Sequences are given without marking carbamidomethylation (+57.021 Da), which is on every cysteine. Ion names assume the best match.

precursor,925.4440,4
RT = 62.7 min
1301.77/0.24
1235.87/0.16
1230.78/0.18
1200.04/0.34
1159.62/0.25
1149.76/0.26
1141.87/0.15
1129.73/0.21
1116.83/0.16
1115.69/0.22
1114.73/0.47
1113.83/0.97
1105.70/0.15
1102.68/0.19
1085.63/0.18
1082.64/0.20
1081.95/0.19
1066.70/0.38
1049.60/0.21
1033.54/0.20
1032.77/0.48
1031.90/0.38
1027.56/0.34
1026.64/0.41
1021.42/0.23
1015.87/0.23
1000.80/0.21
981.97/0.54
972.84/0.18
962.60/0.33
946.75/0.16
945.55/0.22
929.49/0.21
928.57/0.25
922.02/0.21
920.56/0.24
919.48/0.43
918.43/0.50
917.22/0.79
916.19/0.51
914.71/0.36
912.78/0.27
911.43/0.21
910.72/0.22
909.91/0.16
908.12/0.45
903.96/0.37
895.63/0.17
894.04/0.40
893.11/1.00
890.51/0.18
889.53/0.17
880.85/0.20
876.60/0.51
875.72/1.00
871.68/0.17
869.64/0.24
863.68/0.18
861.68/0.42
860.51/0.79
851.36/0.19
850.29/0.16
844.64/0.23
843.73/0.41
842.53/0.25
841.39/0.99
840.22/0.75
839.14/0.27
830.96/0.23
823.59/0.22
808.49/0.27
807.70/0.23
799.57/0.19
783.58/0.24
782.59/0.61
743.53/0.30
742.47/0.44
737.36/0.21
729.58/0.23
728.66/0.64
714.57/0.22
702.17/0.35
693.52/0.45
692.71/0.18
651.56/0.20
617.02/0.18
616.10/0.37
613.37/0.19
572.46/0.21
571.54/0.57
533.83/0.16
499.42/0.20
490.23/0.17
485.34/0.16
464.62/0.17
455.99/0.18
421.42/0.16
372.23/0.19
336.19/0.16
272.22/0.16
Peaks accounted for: 714.57 y6; 1026.64 y9 +PQS; 782.59 y15++; 875.72 y17++ +AD; 1031.90 y20++ +TLV; 1200.04 y23++ +TAY; 485.34 b5; 613.37 b6 +Q; 742.47 b7 +E; 841.39 b8 +V; 421.42 b8++; 928.57 b9 +S; 1102.68 b11 +SS; 1159.62 b12 +G; 1230.78 b13 +A; 616.10 b13++; 1301.77 b14 +A; 651.56 b14++; 702.17 b15++ +T; 869.64 b18++ +AYT; 823.59 b8-H2O; 1085.63 b11-NH3; 1113.83 y21++ or y10; 842.53 b8 isotope; 1027.56 y9 isotope
Likeliest peptide: RGTVAQEVSSSGAATAYTLVADGGAQHSPQSM(ox)ASFSR
Probability: 0.99
PTMs: oxidation on M32
Molecular formula: C153H244N48O57S
Mass error: +2.1 ppm
Backbone bonds with an ion: 16 of 36
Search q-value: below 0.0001
Protein: Uncharacterized protein (TGME49_225690, S8G5U5)
Position in protein: 883-919
Order taken from the database: R1-A5, A16-Y17, L19-V20, A21-D22, G23-S28, P29-S31, M32-R37

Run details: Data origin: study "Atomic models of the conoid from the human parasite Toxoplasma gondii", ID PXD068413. The sample material stems from Toxoplasma gondii. The digest was prepared with trypsin. Acquisition instrument: Orbitrap Eclipse. Fragments were measured at unit resolution, so match them within 0.5 m/z.